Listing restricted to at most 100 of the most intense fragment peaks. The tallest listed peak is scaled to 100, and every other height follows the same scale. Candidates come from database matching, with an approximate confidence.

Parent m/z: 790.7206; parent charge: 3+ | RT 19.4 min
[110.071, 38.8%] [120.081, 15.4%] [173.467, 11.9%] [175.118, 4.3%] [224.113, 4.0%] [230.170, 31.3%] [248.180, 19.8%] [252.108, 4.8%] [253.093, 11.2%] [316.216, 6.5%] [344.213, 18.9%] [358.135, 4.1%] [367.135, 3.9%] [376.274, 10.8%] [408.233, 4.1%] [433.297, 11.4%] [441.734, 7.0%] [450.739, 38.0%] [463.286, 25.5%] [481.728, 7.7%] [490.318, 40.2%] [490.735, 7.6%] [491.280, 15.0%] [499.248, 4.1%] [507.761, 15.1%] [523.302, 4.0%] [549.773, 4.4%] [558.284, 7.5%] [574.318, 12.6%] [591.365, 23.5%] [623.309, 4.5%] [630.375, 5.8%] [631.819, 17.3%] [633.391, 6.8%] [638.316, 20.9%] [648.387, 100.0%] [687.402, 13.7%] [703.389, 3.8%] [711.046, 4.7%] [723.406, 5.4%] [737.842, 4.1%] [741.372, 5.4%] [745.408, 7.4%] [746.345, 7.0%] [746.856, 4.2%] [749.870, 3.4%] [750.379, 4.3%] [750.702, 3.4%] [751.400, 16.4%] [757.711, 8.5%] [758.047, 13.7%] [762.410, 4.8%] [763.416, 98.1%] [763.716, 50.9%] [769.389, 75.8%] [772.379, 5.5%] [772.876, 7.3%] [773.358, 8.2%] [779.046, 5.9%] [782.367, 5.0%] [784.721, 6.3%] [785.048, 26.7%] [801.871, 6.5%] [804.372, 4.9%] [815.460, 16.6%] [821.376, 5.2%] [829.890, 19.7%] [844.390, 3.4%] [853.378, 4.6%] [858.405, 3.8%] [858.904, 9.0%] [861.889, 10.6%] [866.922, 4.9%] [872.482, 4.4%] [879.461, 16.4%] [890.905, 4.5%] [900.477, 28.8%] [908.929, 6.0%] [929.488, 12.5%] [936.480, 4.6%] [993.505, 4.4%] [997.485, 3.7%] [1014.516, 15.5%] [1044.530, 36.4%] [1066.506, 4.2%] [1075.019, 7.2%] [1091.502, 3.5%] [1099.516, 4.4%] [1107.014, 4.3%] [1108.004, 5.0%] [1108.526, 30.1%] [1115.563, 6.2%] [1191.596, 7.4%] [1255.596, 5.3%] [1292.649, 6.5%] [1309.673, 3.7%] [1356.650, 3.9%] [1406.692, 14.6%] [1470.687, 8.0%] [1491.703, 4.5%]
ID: (tmt)-NFM(ox)IQGGDFTNHDGTGGK(tmt) [0.99]
Modifications: a TMT 6/10/11-plex tag on the N-terminus, oxidation on M3 and a TMT 6/10/11-plex tag on K18; Calculated mass: 2369.1476 Da; Intensity explained: 77%; Bonds covered: 17 of 17; Protein match: Peptidyl-prolyl cis-trans isomerase (CTHT_0027920, G0S7F1); Protein's organism: Chaetomium thermophilum; Precursor neutral mass: 2369.140 Da
Peak identities: y5 648.387, y6 763.416, parent-CH4SO^3 769.389, y3 490.318, imm H 110.071, y7^2 450.739, b8-CH4SO 1044.530, cleaved tag 230.170, b8 1108.526, y7 900.477, parent-NH3^3 785.048, a2 463.286, y4 591.365, b3 638.316, b1 344.213, y10^2 631.819, b5-CH4SO 815.460, b5 879.461, b4 751.400, y8 1014.516, imm F 120.081, y8^2 507.761, b2 491.280, b11-CH4SO 1406.692, b4-CH4SO 687.402, b3-CH4SO 574.318, y2 433.297, int HD 253.093, y1 376.274, b13^2 861.889, b11 1470.687, y9^2 558.284, b9-CH4SO 1191.596, y6-H2O 745.408, y7-H2O^2 441.734, b10-CH4SO 1292.649, a1 316.216, y14-NH3^2 801.871, parent-H2O^3 784.721, y9 1115.563, y5-H2O 630.375, a4 723.406, b9 1255.596, b12^2 804.372, y15^2 866.922, int NH 252.108, b6 936.480, b13-NH3^2 853.378, y10-NH3^2 623.309, y13 1491.703, b7 993.505, y9-NH3^2 549.773, b6-CH4SO 872.482, y13-NH3^2 737.842, int QGGD 358.135, y8-NH3^2 499.248, int NH-CO 224.113, b10 1356.650, int NHD 367.135, y15-NH3^2 858.405, y8-NH3 997.485, b8-NH3 1091.502

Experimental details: Sample organism: Thermochaetoides thermophila. Conditions of this sample: strain: CGMCC 3.17990; material: mycelium; medium: CCM medium; time: 3 days growth; temperature: 30, 50 and 55 °C mixed in one TMT set; fraction: 18. The protease here was trypsin. Instrument: Q Exactive Plus (fragmentation by HCD).